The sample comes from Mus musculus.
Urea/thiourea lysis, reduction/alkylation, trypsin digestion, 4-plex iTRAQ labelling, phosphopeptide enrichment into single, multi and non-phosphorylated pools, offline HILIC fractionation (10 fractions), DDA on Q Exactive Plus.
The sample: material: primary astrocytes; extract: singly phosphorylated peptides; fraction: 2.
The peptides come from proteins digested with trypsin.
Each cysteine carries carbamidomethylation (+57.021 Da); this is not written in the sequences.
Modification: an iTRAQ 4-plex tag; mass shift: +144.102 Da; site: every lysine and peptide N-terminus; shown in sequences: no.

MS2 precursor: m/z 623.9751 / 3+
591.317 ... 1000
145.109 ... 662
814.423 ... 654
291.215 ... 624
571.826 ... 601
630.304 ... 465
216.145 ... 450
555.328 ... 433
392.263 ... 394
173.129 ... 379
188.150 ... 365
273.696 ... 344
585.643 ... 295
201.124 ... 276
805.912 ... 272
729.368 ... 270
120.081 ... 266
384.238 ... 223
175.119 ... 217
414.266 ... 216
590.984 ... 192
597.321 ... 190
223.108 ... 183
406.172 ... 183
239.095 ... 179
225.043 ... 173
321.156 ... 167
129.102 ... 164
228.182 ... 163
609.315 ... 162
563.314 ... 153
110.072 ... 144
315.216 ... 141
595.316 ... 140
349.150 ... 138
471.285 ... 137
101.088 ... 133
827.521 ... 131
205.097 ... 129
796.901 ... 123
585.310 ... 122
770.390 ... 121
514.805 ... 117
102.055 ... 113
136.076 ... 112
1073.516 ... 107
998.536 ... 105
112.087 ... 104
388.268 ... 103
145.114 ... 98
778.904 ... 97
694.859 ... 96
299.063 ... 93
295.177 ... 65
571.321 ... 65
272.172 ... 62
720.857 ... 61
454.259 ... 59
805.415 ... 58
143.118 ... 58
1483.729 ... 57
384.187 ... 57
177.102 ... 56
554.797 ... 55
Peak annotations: 591.317 p-H3PO4+++, 145.109 tag ion, 291.215 y1, 571.826 y7++, 630.304 b5-H3PO4, 216.145 b1, 555.328 y3, 392.263 y2, 188.150 a1, 729.368 y10-H3PO4++, 384.238 b3-H3PO4, 414.266 y4++, 609.315 b9-H3PO4++, 563.314 y7-NH3++, 315.216 b2, 471.285 y5++, 827.521 y4, 514.805 y6++, 136.076 immonium Y, 778.904 y11-H3PO4++, 694.859 y9++
Assignment: AVS[Phospho]MDNSNKYTK [very strong]
Formula: C68[13C]9H129N19[15N]3O27PS | Monoisotopic mass: 1868.9069 Da | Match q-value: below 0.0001 | Source protein: Forkhead box protein O3 (Foxo3, Q9WVH4) | Measured neutral mass: 1868.903 Da